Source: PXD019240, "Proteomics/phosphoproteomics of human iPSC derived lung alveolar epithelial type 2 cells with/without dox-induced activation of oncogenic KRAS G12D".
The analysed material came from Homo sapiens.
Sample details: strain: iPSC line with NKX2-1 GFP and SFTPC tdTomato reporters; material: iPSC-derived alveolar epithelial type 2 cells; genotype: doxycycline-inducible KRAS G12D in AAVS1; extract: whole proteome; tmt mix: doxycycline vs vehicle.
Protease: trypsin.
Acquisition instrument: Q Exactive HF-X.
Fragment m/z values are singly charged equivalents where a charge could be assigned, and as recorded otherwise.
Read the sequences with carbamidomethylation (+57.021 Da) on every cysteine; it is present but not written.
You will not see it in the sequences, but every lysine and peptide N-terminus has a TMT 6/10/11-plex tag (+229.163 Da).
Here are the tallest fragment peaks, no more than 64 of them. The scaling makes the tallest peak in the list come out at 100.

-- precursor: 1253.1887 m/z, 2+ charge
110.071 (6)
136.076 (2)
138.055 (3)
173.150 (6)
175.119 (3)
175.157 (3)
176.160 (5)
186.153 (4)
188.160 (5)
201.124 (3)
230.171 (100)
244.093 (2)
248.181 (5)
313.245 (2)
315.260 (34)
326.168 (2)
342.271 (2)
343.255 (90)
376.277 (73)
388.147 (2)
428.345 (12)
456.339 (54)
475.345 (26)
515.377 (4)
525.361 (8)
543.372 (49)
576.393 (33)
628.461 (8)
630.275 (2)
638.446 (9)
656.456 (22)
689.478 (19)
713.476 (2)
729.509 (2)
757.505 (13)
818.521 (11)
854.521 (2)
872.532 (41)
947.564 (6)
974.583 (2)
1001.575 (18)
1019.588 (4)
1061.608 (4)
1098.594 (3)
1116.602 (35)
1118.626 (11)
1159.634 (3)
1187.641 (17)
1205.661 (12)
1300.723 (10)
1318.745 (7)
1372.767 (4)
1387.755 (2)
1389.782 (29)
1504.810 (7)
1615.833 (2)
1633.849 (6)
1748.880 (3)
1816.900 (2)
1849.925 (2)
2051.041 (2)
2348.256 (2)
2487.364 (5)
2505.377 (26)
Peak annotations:
376.277  y1 +K
475.345  y2 +V
576.393  y3 +T
689.478  y4 +L
818.521  y5 +E
947.564  y6 +E
1061.608  y7 +N
1118.626  y8 +G
1205.661  y9 +S
1318.745  y10 +L
1389.782  y11 +A
1504.810  y12 +N(deam)
1633.849  y13 +E
1748.880  y14 +D
1849.925  y15 +T
343.255  b1 +L
456.339  b2 +I
543.372  b3 +S
656.456  b4 +L
757.505  b5 +T
872.532  b6 +D
1001.575  b7 +E
1116.602  b8 +N(deam)
1187.641  b9 +A
1300.723  b10 +L
1387.755  b11 +S
1816.900  b15
1372.767  y11-NH3
1615.833  y13-H2O
525.361  b3-H2O
638.446  b4-H2O
854.521  b6-H2O
1098.594  b8-H2O
315.260  a1
428.345  a2
515.377  a3
628.461  a4
729.509  a5
2505.377  precursor
201.124  IS internal
244.093  NE internal
388.147  SGNE internal
230.171  tag ion
Top candidate: LISLTDEN(deam)ALSGNEELTVK
Confidence: confident
Mods: deamidation on N8 | Backbone bonds with an ion: 18 of 18 | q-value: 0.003 | Protein: Endoplasmin (HSP90B1, P14625) | Protein's organism: Homo sapiens | Neutral mass: 2504.363 Da